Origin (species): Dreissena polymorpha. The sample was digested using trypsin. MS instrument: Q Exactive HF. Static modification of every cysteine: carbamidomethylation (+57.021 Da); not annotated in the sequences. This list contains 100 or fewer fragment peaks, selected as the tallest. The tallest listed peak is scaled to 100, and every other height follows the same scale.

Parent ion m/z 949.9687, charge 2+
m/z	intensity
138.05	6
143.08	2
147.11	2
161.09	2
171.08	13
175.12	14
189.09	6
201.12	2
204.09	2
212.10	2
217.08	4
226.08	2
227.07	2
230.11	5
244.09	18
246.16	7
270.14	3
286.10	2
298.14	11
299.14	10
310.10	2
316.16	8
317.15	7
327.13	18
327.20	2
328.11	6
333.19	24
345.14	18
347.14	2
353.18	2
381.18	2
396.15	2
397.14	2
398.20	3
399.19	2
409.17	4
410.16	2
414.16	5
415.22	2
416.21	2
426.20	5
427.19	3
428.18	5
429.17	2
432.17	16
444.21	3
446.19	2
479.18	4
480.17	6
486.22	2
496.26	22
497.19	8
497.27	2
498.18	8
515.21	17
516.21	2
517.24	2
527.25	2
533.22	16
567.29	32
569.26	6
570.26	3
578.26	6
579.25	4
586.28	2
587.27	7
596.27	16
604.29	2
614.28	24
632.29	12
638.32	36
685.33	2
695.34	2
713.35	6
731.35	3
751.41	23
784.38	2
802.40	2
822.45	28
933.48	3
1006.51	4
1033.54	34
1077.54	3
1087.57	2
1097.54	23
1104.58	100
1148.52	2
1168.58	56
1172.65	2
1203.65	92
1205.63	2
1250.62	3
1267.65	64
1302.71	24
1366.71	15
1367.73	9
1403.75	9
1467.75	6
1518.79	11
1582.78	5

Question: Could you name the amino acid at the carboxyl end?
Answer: Arginine, R.

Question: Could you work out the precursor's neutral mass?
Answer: 1897.923 Da, found by subtracting 1.00728 from the m/z and multiplying the difference by 2.

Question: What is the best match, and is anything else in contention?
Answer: STQDTVVAM[+15.9949]QALAAYSAR - 0.99

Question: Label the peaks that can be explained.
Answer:
- 1104.58: y11-CH4SO+
- 1203.65: y12-CH4SO+
- 1267.65: y12+
- 1168.58: y11+
- 638.32: y6+
- 1033.54: y10-CH4SO+
- 567.29: y5+
- 822.45: y8+
- 333.19: y3+
- 614.28: b6-H2O+
- 1302.71: y13-CH4SO+
- 751.41: y7+
- 1097.54: y10+
- 496.26: y4+
- 345.14: int TQD
- 327.13: int TQD-H2O
- 244.09: int QD
- 515.21: b5-H2O+
- 533.22: b5+
- 432.17: b4+
- 1366.71: y13+
- 175.12: y1+
- 171.08: b2-H2O+
- 632.29: b6+
- 1518.79: y15-CH4SO+
- 299.14: b3-H2O+
- 246.16: y2+
- 317.15: b3+
- 189.09: b2+
- 1467.75: y14+
- 713.35: b7-H2O+
- 230.11: int TQ
- 1582.78: y15+
- 414.16: b4-H2O+
- 217.08: int DT
- 1250.62: y12-NH3+
- 731.35: b7+
- 933.48: y9-NH3+
- 444.21: int QDTV
- 347.14: int AM[+15.9949]Q
- 212.10: int TQ-H2O
- 1148.52: b11+
- 201.12: int TV
- 802.40: b8+
- 784.38: b8-H2O+
- 446.19: int TQDT
- 143.08: int AA
- 415.22: int DTVV
- 161.09: a2+
- 327.20: int ALAA

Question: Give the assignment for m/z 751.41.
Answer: The ion observed at m/z 751.41 is y7+. It represents the last 7 residues (LAAYSAR), charge 1+.

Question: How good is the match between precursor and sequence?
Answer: The computed m/z is 949.9675; the error is therefore +1.3 ppm.

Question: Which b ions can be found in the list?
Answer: b2, b3, b4, b5, b6, b7, b8 and b11.